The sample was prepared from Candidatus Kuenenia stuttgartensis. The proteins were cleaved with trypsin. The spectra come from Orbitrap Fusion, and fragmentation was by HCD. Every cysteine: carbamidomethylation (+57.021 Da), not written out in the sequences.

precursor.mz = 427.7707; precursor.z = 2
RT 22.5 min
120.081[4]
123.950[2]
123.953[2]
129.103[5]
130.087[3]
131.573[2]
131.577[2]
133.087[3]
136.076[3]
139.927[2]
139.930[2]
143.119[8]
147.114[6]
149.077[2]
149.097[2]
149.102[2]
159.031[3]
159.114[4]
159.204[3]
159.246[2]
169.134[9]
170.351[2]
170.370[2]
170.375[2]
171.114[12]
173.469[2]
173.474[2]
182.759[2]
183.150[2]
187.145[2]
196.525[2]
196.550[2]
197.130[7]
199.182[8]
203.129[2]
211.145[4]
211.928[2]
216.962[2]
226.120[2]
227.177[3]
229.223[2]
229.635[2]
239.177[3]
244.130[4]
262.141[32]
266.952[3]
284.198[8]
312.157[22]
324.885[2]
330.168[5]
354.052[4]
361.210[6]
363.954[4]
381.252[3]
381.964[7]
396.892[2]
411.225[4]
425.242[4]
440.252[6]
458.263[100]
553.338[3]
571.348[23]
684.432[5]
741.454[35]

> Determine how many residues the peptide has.
8 residues long.

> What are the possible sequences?
IGILPVDK - 99%

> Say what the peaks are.
458.263 y4+ | 741.454 y7+ | 262.141 y2+ | 571.348 y5+ | 312.157 int(PVD) | 171.114 b2+ | 169.134 int(PV-CO) | 284.198 b3+ | 199.182 int(IL-CO) | 143.119 a2+ | 197.130 int(PV) | 361.210 y3+ | 147.114 y1+ | 440.252 y4-H2O+ | 684.432 y6+ | 129.103 y1-H2O+ | 425.242 int(LPVD) | 211.145 int(LP) | 244.130 y2-H2O+ | 553.338 y5-H2O+ | 381.252 int(GILP) | 130.087 y1-NH3+ | 227.177 int(IL) | 183.150 int(LP-CO) | 229.635 y4++

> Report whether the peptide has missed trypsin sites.
None present.

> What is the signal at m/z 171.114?
The ion observed at m/z 171.114 is b2+. It represents the first 2 residues (IG), charge 1+.